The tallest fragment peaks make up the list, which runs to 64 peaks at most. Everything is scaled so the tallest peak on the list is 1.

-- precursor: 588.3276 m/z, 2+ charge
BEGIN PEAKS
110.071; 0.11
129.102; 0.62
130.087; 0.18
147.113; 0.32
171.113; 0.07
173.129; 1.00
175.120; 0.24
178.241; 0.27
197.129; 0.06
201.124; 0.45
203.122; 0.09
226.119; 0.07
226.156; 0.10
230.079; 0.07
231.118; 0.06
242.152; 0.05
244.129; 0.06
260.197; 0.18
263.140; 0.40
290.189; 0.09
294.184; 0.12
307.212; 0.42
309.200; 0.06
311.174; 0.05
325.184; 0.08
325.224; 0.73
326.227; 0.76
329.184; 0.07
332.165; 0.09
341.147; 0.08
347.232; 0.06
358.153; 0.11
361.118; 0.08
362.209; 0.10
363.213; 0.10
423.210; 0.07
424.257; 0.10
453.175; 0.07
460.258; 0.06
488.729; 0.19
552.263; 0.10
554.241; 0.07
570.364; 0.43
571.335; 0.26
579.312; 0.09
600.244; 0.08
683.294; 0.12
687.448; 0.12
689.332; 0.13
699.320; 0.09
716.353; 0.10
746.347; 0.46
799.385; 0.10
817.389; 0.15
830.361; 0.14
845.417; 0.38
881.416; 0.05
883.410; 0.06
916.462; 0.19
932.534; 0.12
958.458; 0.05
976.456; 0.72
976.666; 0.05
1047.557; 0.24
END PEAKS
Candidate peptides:
* KDNMVQTVIK | confident, 99%
Theoretical neutral mass: 1174.6380 Da; Precursor mass error: +2.3 ppm; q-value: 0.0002; Protein: D-xylose-binding periplasmic protein (Moth_2022, Q2RGX1); Position in protein: 335-344; Stretches of unproven order: N3-M4, V5-Q6
Peak labels: 129.102 (y1-H2O), 570.364 (y5-H2O), 147.113 (y1), 571.335 (y5-NH3), 1047.557 (y9), 916.462 (b8), 260.197 (y2), 130.087 (y1-NH3), 817.389 (b7), 932.534 (y8), 687.448 (y6), 799.385 (b7-H2O), 716.353 (b6), 579.312 (precursor-H2O²⁺), 699.320 (b6-NH3), 361.118 (internal DNM), 341.147 (b3-NH3), 329.184 (internal VQT), 226.119 (b2-H2O), 244.129 (b2), 311.174 (internal VQT-H2O)

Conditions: The sample originates from Moorella thermoacetica ATCC 39073. The sample: strain: ATCC 39073. Proteolytic enzyme: trypsin. The spectra come from Orbitrap Fusion Lumos, and fragmentation was by HCD.